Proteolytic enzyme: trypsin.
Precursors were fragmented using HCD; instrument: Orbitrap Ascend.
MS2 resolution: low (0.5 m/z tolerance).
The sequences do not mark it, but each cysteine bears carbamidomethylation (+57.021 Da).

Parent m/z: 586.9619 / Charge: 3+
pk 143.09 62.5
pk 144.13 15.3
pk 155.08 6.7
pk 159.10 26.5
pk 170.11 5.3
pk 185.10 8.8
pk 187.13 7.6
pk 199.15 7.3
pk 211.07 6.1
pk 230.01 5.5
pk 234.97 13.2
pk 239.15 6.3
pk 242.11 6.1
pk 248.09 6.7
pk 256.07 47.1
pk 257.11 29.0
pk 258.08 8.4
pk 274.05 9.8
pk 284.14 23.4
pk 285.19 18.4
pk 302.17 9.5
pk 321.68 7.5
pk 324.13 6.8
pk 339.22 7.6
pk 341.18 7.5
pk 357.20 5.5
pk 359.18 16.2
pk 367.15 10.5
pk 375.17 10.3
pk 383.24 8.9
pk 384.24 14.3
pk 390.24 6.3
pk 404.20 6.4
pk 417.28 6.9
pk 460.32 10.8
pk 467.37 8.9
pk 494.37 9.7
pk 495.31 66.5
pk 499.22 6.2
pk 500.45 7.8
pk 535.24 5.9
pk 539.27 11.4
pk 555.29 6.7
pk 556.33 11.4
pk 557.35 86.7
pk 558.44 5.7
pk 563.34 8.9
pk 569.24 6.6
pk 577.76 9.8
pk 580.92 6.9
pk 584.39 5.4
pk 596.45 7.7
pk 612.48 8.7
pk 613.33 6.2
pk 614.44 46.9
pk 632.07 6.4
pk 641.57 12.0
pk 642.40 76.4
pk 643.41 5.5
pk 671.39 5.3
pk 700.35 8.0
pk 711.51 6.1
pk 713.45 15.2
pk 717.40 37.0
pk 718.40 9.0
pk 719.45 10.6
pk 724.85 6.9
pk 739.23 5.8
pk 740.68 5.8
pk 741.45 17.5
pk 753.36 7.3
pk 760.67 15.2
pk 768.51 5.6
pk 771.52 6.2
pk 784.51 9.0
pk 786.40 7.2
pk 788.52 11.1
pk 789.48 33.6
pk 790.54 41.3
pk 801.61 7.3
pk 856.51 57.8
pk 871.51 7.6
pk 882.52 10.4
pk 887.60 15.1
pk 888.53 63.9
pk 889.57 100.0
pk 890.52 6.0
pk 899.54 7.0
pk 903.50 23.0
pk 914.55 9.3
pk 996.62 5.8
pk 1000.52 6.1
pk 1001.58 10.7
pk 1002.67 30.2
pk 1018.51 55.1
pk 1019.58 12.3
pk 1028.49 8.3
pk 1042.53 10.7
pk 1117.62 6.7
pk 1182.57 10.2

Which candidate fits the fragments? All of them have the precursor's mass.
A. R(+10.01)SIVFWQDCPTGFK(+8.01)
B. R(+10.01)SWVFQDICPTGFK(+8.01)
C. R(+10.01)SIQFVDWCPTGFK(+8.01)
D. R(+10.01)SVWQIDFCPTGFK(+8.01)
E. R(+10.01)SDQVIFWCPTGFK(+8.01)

(C)
Totals of matched b and y ions: 11 for A, 10 for B, 19 for C, 11 for D and 14 for E.

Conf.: 99%
Fragment ions: {"y1": 155.08, "y2": 302.17, "y4": 460.32, "y5": 557.35, "y6": 717.40, "y7": 903.50, "y8": 1018.51, "y9": 1117.62, "y12 2+": 753.36, "b3": 367.15, "b4": 495.31, "b5": 642.40, "b5 2+": 321.68, "b6": 741.45, "b7": 856.51, "b8": 1042.53, "y2-H2O": 284.14, "y5-H2O": 539.27, "y6-NH3": 700.35, "y8-H2O": 1000.52, "b10-H2O 2+": 641.57, "a3": 339.22, "a4": 467.37, "a5": 614.44, "a6": 713.45, "y3 or y6 2+": 359.18, "imm(W)": 159.10, "y5 isotope": 558.44, "b5 isotope": 643.41, "y6 isotope": 718.40, "y8 isotope": 1019.58}